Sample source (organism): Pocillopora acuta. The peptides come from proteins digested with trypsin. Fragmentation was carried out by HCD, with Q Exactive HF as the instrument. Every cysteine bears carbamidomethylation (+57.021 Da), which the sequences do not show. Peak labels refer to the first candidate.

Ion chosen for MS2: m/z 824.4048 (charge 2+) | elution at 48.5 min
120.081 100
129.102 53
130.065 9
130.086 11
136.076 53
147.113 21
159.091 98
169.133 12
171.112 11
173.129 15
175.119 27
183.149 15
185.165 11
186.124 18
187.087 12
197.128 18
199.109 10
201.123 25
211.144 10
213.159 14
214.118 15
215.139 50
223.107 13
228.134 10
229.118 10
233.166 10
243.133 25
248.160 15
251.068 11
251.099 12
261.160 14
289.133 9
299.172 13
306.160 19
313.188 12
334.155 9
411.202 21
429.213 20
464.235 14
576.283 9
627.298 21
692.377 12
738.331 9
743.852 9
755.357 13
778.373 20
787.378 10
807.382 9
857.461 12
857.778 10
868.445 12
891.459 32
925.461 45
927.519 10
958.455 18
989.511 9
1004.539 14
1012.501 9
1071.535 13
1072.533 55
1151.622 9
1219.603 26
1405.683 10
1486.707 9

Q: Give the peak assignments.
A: y1 +K = 147.113; y2 +T = 248.160; y4 +TD = 464.235; y5 +Y = 627.298; y6 +Q = 755.357; y7 +L = 868.445; y8 +G = 925.461; y9 +F = 1072.533; y10 +F = 1219.603; y11 +W = 1405.683; b2 +EI = 243.133; b3 +W = 429.213; b4 +F = 576.283; y1-H2O = 129.102; y1-NH3 = 130.086; y6-NH3 = 738.331; b3-H2O = 411.202; a2 = 215.139; int(GL) = 171.112; int(GLQ) = 299.172; int(WF-CO) = 306.160; int(WF) = 334.155; imm(F) = 120.081; imm(Y) = 136.076; imm(W) = 159.091

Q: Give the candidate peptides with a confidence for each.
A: EIWFFGLQYTDTK
Reliability: 99%
Alternatives: -

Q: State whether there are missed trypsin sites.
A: Zero missed sites.